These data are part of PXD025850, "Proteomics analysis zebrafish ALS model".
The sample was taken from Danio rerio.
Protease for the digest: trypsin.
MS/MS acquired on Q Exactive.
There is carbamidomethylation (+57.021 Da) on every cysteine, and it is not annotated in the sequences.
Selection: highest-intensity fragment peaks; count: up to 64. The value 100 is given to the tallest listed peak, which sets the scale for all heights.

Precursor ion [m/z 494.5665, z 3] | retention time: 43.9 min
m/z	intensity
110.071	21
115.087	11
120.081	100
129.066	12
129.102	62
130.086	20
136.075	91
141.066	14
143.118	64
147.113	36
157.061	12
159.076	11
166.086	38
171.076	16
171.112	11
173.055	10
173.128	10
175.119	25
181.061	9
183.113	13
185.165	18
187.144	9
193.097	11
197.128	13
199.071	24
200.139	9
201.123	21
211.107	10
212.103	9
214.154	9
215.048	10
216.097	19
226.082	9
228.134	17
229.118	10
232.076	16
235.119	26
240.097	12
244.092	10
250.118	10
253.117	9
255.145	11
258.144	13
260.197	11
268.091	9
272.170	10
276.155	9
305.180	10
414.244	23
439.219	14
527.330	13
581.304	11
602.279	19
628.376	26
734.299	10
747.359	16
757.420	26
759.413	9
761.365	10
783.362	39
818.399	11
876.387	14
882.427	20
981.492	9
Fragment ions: 147.113: y1+, 581.304: y4+, 783.362: y6+, 882.427: y7+, 981.492: y8+, 244.092: b2+, 129.102: y1-H2O+, 130.086: y1-NH3+, 226.082: b2-H2O+, 216.097: a2+, 136.075: immonium Y
Top hit: NEQEVVSDDRYK
Confidence: very strong
Chemical formula: C61H96N18O25 | Theoretical neutral mass: 1480.6794 Da | Backbone bonds with an ion: 6 of 11 | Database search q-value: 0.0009 | Protein's organism: Danio rerio